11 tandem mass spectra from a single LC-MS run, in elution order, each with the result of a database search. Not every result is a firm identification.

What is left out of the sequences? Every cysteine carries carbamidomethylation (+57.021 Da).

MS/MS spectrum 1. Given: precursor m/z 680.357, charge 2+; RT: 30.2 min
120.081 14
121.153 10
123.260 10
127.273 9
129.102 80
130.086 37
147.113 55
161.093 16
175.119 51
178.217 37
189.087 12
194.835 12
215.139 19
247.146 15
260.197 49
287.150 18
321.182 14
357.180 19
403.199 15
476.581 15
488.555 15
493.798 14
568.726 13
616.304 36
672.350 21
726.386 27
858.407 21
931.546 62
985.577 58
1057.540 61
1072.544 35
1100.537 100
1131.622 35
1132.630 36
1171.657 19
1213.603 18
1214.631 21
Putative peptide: STGEPTREIELK, probability 90%
Intensity explained: 41%
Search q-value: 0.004
Protein match: Testis-expressed protein 2 (TEX2, Q8IWB9)
Observed mass: 1358.699 Da
Peak identities: 1100.54 is b10, 129.10 is y1-H2O, 985.58 is y8, 147.11 is y1, 260.20 is y2, 130.09 is y1-NH3, 858.41 is b8, 1213.60 is b11, 161.09 is a2, 189.09 is b2

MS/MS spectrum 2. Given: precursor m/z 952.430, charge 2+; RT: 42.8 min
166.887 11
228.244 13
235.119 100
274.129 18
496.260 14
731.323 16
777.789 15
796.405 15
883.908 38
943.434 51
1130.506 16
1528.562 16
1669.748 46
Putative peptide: HPGLGEYAACQSHAFMK, probability 60%
Observed mass: 1902.845 Da
Peak identities: 235.12 is b2, 943.43 is p-H2O(2+), 1669.75 is y15, 883.91 is y16(2+), 274.13 is b3-H2O, 731.32 is b14-H2O(2+), 496.26 is y4

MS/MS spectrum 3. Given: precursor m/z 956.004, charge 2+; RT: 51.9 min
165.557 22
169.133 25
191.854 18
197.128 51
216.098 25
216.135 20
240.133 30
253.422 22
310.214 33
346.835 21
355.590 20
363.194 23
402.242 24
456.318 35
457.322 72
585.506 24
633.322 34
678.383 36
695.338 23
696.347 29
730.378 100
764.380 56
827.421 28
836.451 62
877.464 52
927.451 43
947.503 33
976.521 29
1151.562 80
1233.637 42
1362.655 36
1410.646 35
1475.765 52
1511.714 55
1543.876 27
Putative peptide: [-17.0265]-QKPVLEEQVIKESDASK, probability 90%
Intensity explained: 36%
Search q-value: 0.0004
Protein match: Kinectin (KTN1, Q86UP2)
Observed mass: 1909.993 Da
Peak identities: 836.45 is y15(2+), 764.38 is y7, 877.46 is y8, 1475.77 is y13, 1233.64 is y11, 678.38 is b6, 1362.66 is y12, 310.21 is internal PVL, 947.50 is p-NH3(2+), 240.13 is b2, 976.52 is y9, 216.14 is y2-H2O

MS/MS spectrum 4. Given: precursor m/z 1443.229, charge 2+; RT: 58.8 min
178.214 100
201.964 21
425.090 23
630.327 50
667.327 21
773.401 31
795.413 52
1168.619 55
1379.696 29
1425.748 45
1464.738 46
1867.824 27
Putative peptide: IETWHKPDLGTQENVHKLEPEAWK, probability 60%
Observed mass: 2884.443 Da
Peak identities: 795.41 is b6, 630.33 is y5, 667.33 is b5

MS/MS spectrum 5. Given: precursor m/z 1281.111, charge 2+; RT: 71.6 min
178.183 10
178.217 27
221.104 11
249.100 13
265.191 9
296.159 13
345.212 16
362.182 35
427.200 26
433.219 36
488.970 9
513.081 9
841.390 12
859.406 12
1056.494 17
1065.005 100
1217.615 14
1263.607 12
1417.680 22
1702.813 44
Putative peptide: [-17.0265]-QHLAPPTMPTSPSSEQVGEATSPTK, probability 90%
Intensity explained: 77%
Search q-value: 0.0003
Protein match: Potassium voltage-gated channel subfamily KQT member 4 (KCNQ4, P56696)
Observed mass: 2560.207 Da
Peak identities: 1065.01 is y21(2+), 1702.81 is y17, 433.22 is b4, 362.18 is b3, 427.20 is internal PPTM, 1417.68 is y14, 1056.49 is b21-H2O(2+), 345.21 is y3, 296.16 is internal PPT, 249.10 is b2, 859.41 is b8, 221.10 is a2

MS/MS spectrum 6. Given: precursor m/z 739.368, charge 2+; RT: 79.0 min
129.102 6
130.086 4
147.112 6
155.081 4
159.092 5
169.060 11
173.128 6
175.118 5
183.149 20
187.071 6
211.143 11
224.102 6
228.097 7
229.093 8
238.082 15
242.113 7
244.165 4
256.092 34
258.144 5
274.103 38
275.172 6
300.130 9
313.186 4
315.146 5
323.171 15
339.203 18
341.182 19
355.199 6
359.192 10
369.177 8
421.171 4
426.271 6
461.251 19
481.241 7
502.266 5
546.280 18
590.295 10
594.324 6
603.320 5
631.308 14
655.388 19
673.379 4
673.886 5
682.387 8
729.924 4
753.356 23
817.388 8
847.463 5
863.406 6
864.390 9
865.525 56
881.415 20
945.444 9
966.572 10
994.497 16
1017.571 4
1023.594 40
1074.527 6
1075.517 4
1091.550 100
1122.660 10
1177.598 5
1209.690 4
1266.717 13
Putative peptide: EGSLPLQYEWQK, probability 99%
Intensity explained: 52%
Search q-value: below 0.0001
Protein match: Coxsackievirus and adenovirus receptor (CXADR, P78310)
Observed mass: 1476.721 Da
Peak identities: 1091.55 is y8, 274.10 is b3, 256.09 is b3-H2O, 753.36 is y5, 881.42 is y6, 461.25 is y3, 546.28 is y8(2+), 339.20 is internal PLQ, 994.50 is y7, 631.31 is internal PLQYE, 169.06 is b2-H2O, 590.30 is y4, 864.39 is y6-NH3, 369.18 is b4-H2O, 817.39 is internal PLQYEW, 147.11 is y1, 129.10 is y1-H2O, 275.17 is y2, 1074.53 is y8-NH3, 187.07 is b2, 863.41 is y6-H2O, 502.27 is internal PLQY, 159.09 is immonium W, 258.14 is y2-NH3, 315.15 is internal WQ, 421.17 is internal QYE, 130.09 is y1-NH3
Likely interfering peptide: LPGSVGTPLPGVQVR [z=2] - 175.12 is y1, 211.14 is b2, 355.20 is b4, 655.39 is y6, 865.53 is y8, 966.57 is y9, 1023.59 is y10, 1122.66 is y11, 1209.69 is y12, 1266.72 is y13

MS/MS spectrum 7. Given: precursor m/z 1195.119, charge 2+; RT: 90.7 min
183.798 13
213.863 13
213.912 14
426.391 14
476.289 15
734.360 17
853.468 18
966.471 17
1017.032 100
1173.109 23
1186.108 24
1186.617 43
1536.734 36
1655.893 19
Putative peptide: LQDAAVVRPGFLSTAEEETLSR, probability 60%
Observed mass: 2388.223 Da
Peak identities: 1017.03 is y19(2+), 1186.62 is p-NH3(2+), 1536.73 is y14, 1186.11 is p-H2O(2+), 1655.89 is b16, 734.36 is y6, 476.29 is y4

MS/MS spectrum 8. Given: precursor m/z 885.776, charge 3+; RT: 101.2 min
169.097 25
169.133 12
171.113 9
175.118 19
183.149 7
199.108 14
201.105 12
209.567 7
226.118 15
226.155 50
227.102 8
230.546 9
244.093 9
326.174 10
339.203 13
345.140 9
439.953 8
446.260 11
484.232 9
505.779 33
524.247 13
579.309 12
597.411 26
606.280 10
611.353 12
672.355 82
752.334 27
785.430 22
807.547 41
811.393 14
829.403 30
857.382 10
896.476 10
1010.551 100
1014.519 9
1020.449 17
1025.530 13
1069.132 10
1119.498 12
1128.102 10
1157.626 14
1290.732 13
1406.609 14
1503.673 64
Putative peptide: TPTSVNQTPVETNEFPQLPEGLEK, probability 90%
Intensity explained: 48%
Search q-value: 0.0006
Protein match: Bridge-like lipid transfer protein family member 1 (BLTP1, Q2LD37)
Observed mass: 2654.306 Da
Peak identities: 1010.55 is y9, 672.36 is y6, 505.78 is y9(2+), 829.40 is b8, 785.43 is y7, 226.12 is internal PQ, 811.39 is b8-H2O, 1157.63 is y10, 199.11 is b2, 1025.53 is b10, 339.20 is internal PQL, 579.31 is y10(2+), 446.26 is y4, 896.48 is y8-NH3, 171.11 is a2, 244.09 is internal NE, 345.14 is internal ETN, 227.10 is internal PE

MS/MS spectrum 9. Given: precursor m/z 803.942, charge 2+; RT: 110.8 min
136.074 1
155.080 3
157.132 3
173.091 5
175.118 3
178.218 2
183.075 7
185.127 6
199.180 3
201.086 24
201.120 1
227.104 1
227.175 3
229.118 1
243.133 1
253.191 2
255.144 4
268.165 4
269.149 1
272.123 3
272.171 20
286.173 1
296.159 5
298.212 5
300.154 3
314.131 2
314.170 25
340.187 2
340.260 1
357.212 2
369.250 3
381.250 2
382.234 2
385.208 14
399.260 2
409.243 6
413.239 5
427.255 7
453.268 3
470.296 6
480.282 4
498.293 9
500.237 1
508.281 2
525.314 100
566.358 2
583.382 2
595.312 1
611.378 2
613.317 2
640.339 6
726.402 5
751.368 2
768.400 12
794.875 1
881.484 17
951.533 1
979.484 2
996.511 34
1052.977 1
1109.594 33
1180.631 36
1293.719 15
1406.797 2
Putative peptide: EAILALDIQDPGVPR, probability 99%
Intensity explained: 89%
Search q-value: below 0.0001
Protein match: Semaphorin-4A (SEMA4A, Q9H3S1)
Observed mass: 1605.869 Da
Peak identities: 525.31 is y5, 1180.63 is y11, 996.51 is y9, 1109.59 is y10, 314.17 is b3, 201.09 is b2, 272.17 is y2, 881.48 is y8, 1293.72 is y12, 768.40 is y7, 498.29 is b5, 427.26 is b4, 183.08 is b2-H2O, 409.24 is b4-H2O, 640.34 is y6, 470.30 is a5, 185.13 is internal AI, 296.16 is b3-H2O, 413.24 is internal LALD, 726.40 is b7, 298.21 is internal AIL, 173.09 is a2, 480.28 is b5-H2O, 255.14 is y2-NH3, 227.18 is internal IL, 175.12 is y1, 369.25 is internal AILA, 300.15 is internal ALD, 199.18 is internal IL-CO, 157.13 is internal AI-CO, 155.08 is internal PG, 399.26 is a4, 611.38 is b6, 979.48 is y9-NH3, 583.38 is a6, 751.37 is y7-NH3, 1406.80 is y13, 229.12 is internal LD, 286.17 is a3

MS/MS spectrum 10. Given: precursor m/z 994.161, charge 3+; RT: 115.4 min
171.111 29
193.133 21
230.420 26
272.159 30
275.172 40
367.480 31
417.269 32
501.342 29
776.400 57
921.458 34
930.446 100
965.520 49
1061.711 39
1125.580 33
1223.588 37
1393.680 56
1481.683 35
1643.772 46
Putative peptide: IGTYTGPLQHGIVYSGGSSDTICDLLGAK, probability 90%
Intensity explained: 44%
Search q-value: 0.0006
Protein match: Cytosolic purine 5'-nucleotidase (NT5C2, P49902)
Observed mass: 2979.461 Da
Peak identities: 776.40 is y7, 1393.68 is y14, 1643.77 is y16, 275.17 is y3, 1125.58 is b11, 272.16 is b3, 171.11 is b2, 501.34 is y5

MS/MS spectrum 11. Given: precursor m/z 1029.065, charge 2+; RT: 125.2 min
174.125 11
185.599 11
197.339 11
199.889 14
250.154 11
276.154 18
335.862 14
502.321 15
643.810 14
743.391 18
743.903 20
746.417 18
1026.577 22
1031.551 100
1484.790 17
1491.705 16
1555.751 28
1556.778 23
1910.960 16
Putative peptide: AREYLIGLDPENLALLEK, probability 90%
Intensity explained: 43%
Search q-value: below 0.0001
Protein match: Peroxisomal carnitine O-octanoyltransferase (CROT, Q9UKG9)
Observed mass: 2056.115 Da
Peak identities: 1031.55 is b9, 1026.58 is y9, 276.15 is y2, 746.42 is b6, 502.32 is y4

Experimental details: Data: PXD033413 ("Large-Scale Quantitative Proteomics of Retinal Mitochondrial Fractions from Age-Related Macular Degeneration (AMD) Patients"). Sampled organism(s): Homo sapiens. Experimental condition: material: retinal pigment epithelium, organelle-enriched fraction; clinical group: no AMD (Minnesota Grading System stage 1). Digestion of the proteins employed trypsin. Acquisition instrument: Orbitrap Fusion Lumos.